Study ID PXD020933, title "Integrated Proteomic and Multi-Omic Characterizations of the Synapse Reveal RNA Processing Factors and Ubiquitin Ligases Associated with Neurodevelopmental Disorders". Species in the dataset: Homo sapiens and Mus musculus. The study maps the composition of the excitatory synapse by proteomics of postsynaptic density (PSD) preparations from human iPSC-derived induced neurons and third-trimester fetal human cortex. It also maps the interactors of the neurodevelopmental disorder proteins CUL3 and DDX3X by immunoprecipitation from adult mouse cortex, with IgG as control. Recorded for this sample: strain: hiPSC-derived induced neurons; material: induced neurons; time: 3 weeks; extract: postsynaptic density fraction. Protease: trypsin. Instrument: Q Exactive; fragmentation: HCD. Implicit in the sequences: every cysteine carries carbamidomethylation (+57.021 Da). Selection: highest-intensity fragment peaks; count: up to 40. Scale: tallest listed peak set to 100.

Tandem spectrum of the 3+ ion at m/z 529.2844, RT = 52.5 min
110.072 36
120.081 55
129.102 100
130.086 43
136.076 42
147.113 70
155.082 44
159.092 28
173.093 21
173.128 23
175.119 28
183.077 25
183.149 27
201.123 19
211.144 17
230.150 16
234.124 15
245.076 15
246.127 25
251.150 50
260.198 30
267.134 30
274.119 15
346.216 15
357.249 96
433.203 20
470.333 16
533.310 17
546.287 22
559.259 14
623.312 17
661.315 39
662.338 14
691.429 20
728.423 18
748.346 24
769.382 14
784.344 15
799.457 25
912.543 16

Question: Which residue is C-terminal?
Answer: That is lysine (K).

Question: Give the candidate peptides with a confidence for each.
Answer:
1. EADETKLAEEIPLK: confident, 99%

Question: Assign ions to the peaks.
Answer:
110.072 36 none
120.081 55 none
129.102 100 y1-H2O
130.086 43 y1-NH3
136.076 42 none
147.113 70 y1
155.082 44 none
159.092 28 none
173.093 21 a2
173.128 23 none
175.119 28 none
183.077 25 b2-H2O
183.149 27 none
201.123 19 none
211.144 17 none
230.150 16 none
234.124 15 none
245.076 15 none
246.127 25 none
251.150 50 none
260.198 30 y2
267.134 30 none
274.119 15 none
346.216 15 none
357.249 96 y3
433.203 20 none
470.333 16 y4
533.310 17 none
546.287 22 none
559.259 14 none
623.312 17 none
661.315 39 none
662.338 14 none
691.429 20 none
728.423 18 y6
748.346 24 none
769.382 14 none
784.344 15 none
799.457 25 y7
912.543 16 y8

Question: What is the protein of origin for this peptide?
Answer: Insulin-like growth factor 2 mRNA-binding protein 2 (IGF2BP2, Q9Y6M1, Homo sapiens), residues 265 to 278.

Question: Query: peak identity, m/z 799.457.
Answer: The ion y7 accounts for m/z 799.457: the last 7 residues (AEEIPLK), charge 1+.

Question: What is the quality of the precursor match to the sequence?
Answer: Compared with the calculated m/z (529.2822), the error amounts to +4.2 ppm.

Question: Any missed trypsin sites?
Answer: After K6; 1 in total.